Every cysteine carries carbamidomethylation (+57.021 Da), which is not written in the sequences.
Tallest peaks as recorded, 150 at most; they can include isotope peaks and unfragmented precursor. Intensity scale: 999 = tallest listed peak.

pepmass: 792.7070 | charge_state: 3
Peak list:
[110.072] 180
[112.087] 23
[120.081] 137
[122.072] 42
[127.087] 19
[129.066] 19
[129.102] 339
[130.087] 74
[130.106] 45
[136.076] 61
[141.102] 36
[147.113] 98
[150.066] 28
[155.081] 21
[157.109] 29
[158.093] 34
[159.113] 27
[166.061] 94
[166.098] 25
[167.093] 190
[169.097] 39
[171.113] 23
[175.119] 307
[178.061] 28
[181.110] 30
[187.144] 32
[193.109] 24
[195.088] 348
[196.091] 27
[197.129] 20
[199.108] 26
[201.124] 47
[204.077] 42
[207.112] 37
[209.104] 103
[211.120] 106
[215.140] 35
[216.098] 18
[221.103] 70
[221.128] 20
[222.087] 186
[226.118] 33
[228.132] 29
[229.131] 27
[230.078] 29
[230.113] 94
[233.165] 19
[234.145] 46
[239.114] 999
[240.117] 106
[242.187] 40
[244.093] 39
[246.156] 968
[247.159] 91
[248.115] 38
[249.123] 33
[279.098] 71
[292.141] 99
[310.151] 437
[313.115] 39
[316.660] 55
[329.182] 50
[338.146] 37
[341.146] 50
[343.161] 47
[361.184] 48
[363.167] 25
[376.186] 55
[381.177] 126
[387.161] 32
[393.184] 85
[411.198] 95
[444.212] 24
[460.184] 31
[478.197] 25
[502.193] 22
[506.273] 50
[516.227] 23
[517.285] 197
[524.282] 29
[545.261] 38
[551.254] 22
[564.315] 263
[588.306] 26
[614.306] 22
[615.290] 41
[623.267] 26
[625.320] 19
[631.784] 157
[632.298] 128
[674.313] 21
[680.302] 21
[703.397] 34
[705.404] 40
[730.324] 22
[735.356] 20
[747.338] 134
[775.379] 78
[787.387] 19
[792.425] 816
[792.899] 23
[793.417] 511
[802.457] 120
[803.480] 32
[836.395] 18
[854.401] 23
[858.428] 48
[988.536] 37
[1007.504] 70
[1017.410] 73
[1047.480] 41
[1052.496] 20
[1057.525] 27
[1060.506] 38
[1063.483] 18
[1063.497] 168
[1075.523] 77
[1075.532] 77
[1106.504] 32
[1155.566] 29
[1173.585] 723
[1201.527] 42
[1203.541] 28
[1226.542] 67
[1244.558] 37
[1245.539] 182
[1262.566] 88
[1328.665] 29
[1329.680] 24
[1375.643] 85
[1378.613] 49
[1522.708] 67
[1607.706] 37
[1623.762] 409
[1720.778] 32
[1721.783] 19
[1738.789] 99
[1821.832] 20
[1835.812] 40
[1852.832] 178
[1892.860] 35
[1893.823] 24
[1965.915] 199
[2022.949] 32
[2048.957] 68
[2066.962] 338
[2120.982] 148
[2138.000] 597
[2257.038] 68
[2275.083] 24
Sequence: THATLNDTFLPTTTDDDRDAR
Conf.: secure
Molecular formula: C98H154N30O39 | Mass error: +0.1 ppm | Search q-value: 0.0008 | Measured neutral mass: 2375.099 Da | Stretches of unproven order: T1-H2, P11-D15
Assignments: 239.114 = b2 | 246.156 = y2 | 2138.000 = y19 | 310.151 = b3 | 1623.762 = y14 | 2066.962 = y18 | 175.119 = y1 | 1965.915 = y17 | 517.285 = y4 | 1245.539 = y11-NH3 | 110.072 = immonium H | 1852.832 = y16 | 631.784 = y11++ | 2120.982 = y19-NH3 | 120.081 = immonium F | 747.338 = y6 | 240.117 = b2 M+1 | 211.120 = a2 | 209.104 = HA internal | 292.141 = b3-H2O | 1738.789 = y15 | 411.198 = b4 | 247.159 = y2 M+1 | 1262.566 = y11 | 393.184 = b4-H2O | 1375.643 = y12 | 221.103 = b2-H2O | 2048.957 = y18-H2O | 2257.038 = y20-H2O | 1522.708 = y13 | 316.660 = y5++ | 506.273 = b5-H2O | 329.182 = TLN internal | 361.184 = y3 | 343.161 = LND internal | 615.290 = y5-NH3 | 1835.812 = y16-NH3 | 1060.506 = y19-H2O++ | 1244.558 = y11-H2O | 215.140 = TL internal | 158.093 = y1-NH3 | 249.123 = TF internal | 387.161 = DDR internal | 187.144 = TL-CO internal | 1720.778 = y15-H2O | 181.110 = HA-CO internal | 524.282 = b5 | 157.109 = y1-H2O | 230.078 = ND internal | 228.132 = LN internal | 229.131 = y2-NH3 | 623.267 = y11-NH3++ | 199.108 = PT internal | 478.197 = NDTF internal | 444.212 = TLND internal | 854.401 = b8 | 171.113 = PT-CO internal | 516.227 = PTTTD internal | 112.087 = immonium R-NH3 | 614.306 = y5-H2O | 502.193 = DDDR internal | 221.128 = TF-CO internal | 197.129 = TL-H2O internal | 1721.783 = y15-H2O M+1 | 836.395 = b8-H2O

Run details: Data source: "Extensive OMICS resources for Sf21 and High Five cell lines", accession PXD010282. Species in the dataset: Spodoptera frugiperda and Trichoplusia ni. Experimental condition: strain: Sf21; material: cells; extract: tryptic peptides, high pH reversed-phase prefractionated; method: MaxQuant Andromeda peak list, HCD FTMS. Proteins were proteolysed with trypsin. Where isotope peaks gave a fragment's charge, it was converted to its singly charged m/z.